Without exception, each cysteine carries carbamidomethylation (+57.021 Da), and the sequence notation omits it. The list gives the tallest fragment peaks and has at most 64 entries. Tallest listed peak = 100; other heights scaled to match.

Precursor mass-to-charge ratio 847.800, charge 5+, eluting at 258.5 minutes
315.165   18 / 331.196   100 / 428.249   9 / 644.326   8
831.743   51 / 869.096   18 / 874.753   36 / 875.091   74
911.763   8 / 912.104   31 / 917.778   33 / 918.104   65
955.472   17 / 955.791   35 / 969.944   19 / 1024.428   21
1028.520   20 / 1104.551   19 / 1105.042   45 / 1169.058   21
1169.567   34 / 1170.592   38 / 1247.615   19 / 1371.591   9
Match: VTNLTDYGCFAELEEGVEGLVHVSEM(+15.99)DWTNKNIHPSK
ID confidence: 0.90
Calculated monoisotopic mass: 4233.9623 Da | Protein: 30S ribosomal protein S1 (rpsA, Q88M03) | Protein positions: 302-338 | Measured neutral mass: 4233.964 Da
Interpreted peaks: 331.196 -> y3, 875.091 -> y23 3+ iso1, 831.743 -> y22 3+, 874.753 -> y23 3+, 1169.567 -> y20 2+ iso1, 917.778 -> y24 3+, 1169.058 -> y20 2+, 1024.428 -> b9, 1104.551 -> y19 2+, 969.944 -> y16 2+, 315.165 -> b3, 955.472 -> y25 3+, 428.249 -> b4, 1371.591 -> b12, 644.326 -> b6

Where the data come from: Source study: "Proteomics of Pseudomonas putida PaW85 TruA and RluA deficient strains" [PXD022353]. The biological material was derived from Pseudomonas putida KT2440. The sample: strain: PaW85 (KT2440 isogenic); material: whole cells; genotype: wild type; medium: M9 glucose + casamino acids; time: mid-log phase. Proteins were proteolysed with trypsin. Note that the instrument was LTQ Orbitrap XL.